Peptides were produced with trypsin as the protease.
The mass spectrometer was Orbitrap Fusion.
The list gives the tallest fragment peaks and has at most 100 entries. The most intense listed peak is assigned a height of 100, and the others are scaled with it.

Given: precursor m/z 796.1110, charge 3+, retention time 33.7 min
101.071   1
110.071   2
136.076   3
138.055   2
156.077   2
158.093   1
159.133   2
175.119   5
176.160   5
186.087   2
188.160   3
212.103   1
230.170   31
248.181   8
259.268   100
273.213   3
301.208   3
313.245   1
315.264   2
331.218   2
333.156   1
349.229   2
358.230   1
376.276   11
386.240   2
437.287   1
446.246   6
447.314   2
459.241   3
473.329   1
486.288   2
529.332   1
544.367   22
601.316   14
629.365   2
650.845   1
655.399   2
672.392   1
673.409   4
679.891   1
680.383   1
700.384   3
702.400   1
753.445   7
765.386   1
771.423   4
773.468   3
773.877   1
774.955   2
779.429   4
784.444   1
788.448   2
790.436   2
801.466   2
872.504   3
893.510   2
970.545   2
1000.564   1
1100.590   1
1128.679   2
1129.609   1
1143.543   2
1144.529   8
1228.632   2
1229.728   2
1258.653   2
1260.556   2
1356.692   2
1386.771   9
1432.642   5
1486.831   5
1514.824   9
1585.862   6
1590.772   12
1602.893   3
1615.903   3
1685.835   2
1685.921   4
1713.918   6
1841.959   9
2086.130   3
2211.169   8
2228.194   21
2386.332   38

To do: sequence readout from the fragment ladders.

Precursor at m/z 796.1110 and 3+, hence neutral mass 2385.311 Da.

Starting from water plus a proton (19.018), the y series reads from the C-terminus:
y1 376.276: +357.258 = K(+229.16)
y2 447.314: +71.038 = A
y3 544.367: +97.053 = P
y4 673.409: +129.042 = E
y5 801.466: +128.057 = Q
y6 872.504: +71.038 = A
y7 1000.564: +128.060 = Q
y8 1129.609: +129.045 = E
y9 1258.653: +129.044 = E
y10 1615.903: +357.250 = K(+229.16)
y? 2086.130: +470.227 = a stretch of undetermined residues
Remainder from the last y ion to MH+: 300.19 = A with the terminal +229.16

The b-ion series, read from the N-terminus, with a start of 1.007 (one proton):
b1 301.208: +300.201 = A with the terminal +229.16
b2 358.230: +57.022 = G
b3 486.288: +128.058 = Q
b4 601.316: +115.028 = D
b5 700.384: +99.068 = V
b6 771.423: +71.039 = A
b7 1128.679: +357.256 = K(+229.16)
b9 1386.771: +258.092 = a mass that would fit E + E
b10 1514.824: +128.053 = Q
b11 1585.862: +71.038 = A
b12 1713.918: +128.056 = Q

For the matched peptide, (+229.16)-AGQDVAK(+229.16)EEQAQEPAK(+229.16), the calculated mass is 2385.311 Da.

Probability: 0.99
Peak labels: 2386.33 [p], 230.17 [intact tag], 544.37 [y3], 601.32 [b4], 376.28 [y1], 1514.82 [b10], 1386.77 [b9], 1713.92 [b12], 1585.86 [b11], 1486.83 [a10], 673.41 [y4], 1685.92 [a12], 771.42 [b6], 301.21 [b1], 872.50 [y6], 700.38 [b5], 1615.90 [y10], 273.21 [a1], 2086.13 [y15], 1128.68 [b7], 629.37 [b8²⁺], 655.40 [y4-H2O], 486.29 [b3], 893.51 [y12²⁺], 1258.65 [y9], 447.31 [y2], 801.47 [y5], 790.44 [p-NH3³⁺], 358.23 [b2], 1000.56 [y7], 784.44 [y5-NH3], 1129.61 [y8], 101.07 [imm. Q], 672.39 [a5]